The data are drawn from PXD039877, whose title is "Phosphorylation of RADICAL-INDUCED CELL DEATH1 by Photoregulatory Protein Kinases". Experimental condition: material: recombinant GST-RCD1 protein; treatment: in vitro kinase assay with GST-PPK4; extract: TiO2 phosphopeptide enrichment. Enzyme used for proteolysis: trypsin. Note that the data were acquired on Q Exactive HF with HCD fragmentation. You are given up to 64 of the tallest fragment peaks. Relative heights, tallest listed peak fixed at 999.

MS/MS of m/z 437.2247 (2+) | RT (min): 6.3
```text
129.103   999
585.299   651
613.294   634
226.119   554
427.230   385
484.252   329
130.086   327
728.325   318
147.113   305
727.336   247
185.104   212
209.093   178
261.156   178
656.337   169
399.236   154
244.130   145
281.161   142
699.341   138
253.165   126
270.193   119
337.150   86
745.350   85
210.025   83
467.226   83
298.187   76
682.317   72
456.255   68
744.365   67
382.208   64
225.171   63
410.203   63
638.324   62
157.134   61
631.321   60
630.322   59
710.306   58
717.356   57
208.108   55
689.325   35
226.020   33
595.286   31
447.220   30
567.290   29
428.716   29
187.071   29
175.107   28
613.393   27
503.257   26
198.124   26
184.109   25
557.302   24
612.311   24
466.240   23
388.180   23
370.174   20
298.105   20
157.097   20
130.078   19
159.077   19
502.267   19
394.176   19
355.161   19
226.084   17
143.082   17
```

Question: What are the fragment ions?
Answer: y1-H2O = 129.103 | y1-NH3 = 130.086 | y1 = 147.113 | internal EG-CO = 159.077 | b1 = 185.104 | internal EG = 187.071 | y2-NH3 = 244.130 | y2 = 261.156 | a2 = 270.193 | b2-NH3 = 281.161 | b2 = 298.187 | a3 = 399.236 | b3-NH3 = 410.203 | b3 = 427.230 | precursor-NH3++ = 428.716 | y4 = 447.220 | a4 = 456.255 | b4-H2O = 466.240 | b4-NH3 = 467.226 | b4 = 484.252 | a5 = 585.299 | b5-H2O = 595.286 | b5 = 613.294 | a6 = 699.341 | b6-NH3 = 710.306 | b6 = 727.336

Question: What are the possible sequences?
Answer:
1. [+27.9949]-RLEGENK | fairly high

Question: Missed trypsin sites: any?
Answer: Uncut after R1; total 1.